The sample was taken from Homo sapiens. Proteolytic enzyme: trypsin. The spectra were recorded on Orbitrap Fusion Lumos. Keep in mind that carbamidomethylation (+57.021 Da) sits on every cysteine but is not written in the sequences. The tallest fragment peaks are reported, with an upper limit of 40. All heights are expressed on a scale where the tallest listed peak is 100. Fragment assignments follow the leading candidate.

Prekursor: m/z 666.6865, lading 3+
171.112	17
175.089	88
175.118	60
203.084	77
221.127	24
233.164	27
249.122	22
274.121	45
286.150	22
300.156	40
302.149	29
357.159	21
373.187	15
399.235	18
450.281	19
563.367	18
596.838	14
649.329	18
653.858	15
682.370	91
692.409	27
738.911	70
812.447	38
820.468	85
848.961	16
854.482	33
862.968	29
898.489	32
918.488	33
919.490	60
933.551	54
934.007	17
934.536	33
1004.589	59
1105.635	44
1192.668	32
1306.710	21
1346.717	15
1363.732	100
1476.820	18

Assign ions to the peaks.
171.112 -> IG internal | 175.089 -> a2+ | 175.118 -> y1+ | 203.084 -> b2+ | 221.127 -> TF-CO internal | 249.122 -> TF internal | 274.121 -> b3+ | 357.159 -> b4-H2O+ | 450.281 -> y3+ | 563.367 -> y4+ | 596.838 -> y10++ | 653.858 -> y11++ | 682.370 -> y12++ | 692.409 -> y5+ | 738.911 -> y13++ | 812.447 -> y14++ | 820.468 -> y6+ | 862.968 -> y15++ | 898.489 -> y16++ | 933.551 -> y7+ | 934.007 -> y17++ | 1004.589 -> y8+ | 1105.635 -> y9+ | 1192.668 -> y10+ | 1306.710 -> y11+ | 1346.717 -> y12-NH3+ | 1363.732 -> y12+ | 1476.820 -> y13+

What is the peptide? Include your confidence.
{"MAATFIGNSTAIQELFKR": "confident"}

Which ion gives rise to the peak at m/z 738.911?
At m/z 738.911 the ion is y13++, which denotes the last 13 residues (IGNSTAIQELFKR), charge 2+.

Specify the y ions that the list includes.
y1, y3, y4, y5, y6, y7, y8, y9, y10, y11, y12, y13, y14, y15, y16 and y17.